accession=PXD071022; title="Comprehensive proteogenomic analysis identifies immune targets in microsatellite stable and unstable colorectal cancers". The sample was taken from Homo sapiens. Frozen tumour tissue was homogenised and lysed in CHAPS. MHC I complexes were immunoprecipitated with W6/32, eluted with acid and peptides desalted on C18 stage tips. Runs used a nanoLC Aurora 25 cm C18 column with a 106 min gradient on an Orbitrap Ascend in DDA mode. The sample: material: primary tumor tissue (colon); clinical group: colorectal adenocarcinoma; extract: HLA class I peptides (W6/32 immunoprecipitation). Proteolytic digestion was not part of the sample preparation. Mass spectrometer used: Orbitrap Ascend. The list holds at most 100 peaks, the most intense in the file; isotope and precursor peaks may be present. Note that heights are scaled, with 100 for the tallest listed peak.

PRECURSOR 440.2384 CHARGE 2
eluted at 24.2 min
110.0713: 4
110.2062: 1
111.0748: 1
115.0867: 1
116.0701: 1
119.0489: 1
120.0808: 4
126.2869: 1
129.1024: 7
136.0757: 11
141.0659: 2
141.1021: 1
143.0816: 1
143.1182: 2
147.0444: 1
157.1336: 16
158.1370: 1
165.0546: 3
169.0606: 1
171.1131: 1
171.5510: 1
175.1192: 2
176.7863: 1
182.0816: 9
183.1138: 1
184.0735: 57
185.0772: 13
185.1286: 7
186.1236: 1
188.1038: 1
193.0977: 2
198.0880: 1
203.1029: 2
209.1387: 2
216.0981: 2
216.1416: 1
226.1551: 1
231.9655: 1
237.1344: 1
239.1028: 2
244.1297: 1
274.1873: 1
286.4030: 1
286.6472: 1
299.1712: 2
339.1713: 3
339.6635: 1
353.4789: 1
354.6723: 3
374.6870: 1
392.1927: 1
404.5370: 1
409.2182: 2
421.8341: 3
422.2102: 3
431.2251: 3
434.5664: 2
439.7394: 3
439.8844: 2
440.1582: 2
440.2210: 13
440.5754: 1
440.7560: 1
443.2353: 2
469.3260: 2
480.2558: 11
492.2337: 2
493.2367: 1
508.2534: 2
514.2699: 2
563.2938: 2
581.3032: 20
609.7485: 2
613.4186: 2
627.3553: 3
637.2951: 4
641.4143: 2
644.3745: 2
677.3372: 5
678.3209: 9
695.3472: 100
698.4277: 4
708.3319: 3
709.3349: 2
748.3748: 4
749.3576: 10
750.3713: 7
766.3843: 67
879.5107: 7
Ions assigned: 182.0816 y1 +Y | 409.2182 y3 +RA | 480.2558 y4 +A | 581.3032 y5 +T | 695.3472 y6 +N | 766.3843 y7 +A | 185.1286 b2 +IA | 299.1712 b3 +N | 627.3553 b6 +TAR | 392.1927 y3-NH3 | 563.2938 y5-H2O | 677.3372 y6-H2O | 678.3209 y6-NH3 | 339.1713 y6-H2O^2 | 339.6635 y6-NH3^2 | 748.3748 y7-H2O | 749.3576 y7-NH3 | 374.6870 y7-H2O^2 | 157.1336 a2 | 188.1038 int. NT-CO | 198.0880 int. NT-H2O | 216.0981 int. NT | 443.2353 int. NTAR | 136.0757 imm Y | 158.1370 a2 iso1
Match: IANTARAY
Estimated confidence: 99%
Modified residues: none; Chemical formula: C38H62N12O12; Error: +1.4 ppm; Backbone bonds with an ion: 7 of 7; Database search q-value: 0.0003; Protein match: Ubiquitin carboxyl-terminal hydrolase 28 (USP28, Q96RU2); Organism: Homo sapiens; Order taken from the database: none